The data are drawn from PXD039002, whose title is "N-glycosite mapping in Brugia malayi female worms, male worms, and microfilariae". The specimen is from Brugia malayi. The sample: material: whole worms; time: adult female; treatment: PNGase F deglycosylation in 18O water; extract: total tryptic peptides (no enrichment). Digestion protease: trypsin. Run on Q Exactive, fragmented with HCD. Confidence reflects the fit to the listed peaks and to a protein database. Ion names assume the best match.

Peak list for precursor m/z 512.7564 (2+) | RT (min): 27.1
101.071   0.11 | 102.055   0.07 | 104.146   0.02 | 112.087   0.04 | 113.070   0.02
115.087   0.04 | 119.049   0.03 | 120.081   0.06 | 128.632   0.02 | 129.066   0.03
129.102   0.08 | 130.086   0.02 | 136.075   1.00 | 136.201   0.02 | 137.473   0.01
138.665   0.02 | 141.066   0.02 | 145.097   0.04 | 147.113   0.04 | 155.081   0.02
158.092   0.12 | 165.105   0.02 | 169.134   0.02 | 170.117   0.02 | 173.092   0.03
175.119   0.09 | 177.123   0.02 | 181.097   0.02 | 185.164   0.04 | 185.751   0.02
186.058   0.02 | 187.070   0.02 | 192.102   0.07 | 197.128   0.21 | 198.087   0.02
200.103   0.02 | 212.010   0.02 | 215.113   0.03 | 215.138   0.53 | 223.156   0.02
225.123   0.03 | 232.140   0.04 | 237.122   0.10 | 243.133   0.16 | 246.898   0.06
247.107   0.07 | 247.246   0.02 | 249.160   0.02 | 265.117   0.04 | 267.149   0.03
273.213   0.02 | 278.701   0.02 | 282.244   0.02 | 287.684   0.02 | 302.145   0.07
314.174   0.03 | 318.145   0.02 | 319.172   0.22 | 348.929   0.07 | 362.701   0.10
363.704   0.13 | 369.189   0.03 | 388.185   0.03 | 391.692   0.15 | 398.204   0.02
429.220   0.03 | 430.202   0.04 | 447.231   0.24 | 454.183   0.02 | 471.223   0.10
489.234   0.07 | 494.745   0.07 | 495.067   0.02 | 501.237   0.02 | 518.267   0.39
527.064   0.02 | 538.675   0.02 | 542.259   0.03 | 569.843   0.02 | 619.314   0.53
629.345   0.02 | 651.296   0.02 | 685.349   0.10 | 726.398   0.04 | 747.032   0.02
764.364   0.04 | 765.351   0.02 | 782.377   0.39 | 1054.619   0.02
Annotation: 175.119: y(1), 232.140: y(2), 319.172: y(3), 447.231: y(4), 518.267: y(5), 619.314: y(6), 782.377: y(7), 391.692: y(7)²⁺, 243.133: b(2), 158.092: y(1)-NH3, 215.113: y(2)-NH3, 302.145: y(3)-NH3, 429.220: y(4)-H2O, 430.202: y(4)-NH3, 501.237: y(5)-NH3, 764.364: y(7)-H2O, 765.351: y(7)-NH3, 225.123: b(2)-H2O, 388.185: b(3)-H2O, 489.234: b(4)-H2O, 102.055: a(1), 215.138: a(2), 145.097: internal TA-CO, 155.081: internal TA-H2O, 173.092: internal TA, 200.103: internal AQ, 237.122: internal YT-CO, 247.107: internal YT-H2O, 265.117: internal YT, 101.071: Imm-Q, 112.087: Imm-R-NH3, 136.075: Imm-Y
Ranking: {"ELYTAQSGR": "99%"}
Error: -0.3 ppm
Backbone bonds with an ion: 7 of 8
Neutral mass: 1023.498 Da
Stretches of unproven order: E1-L2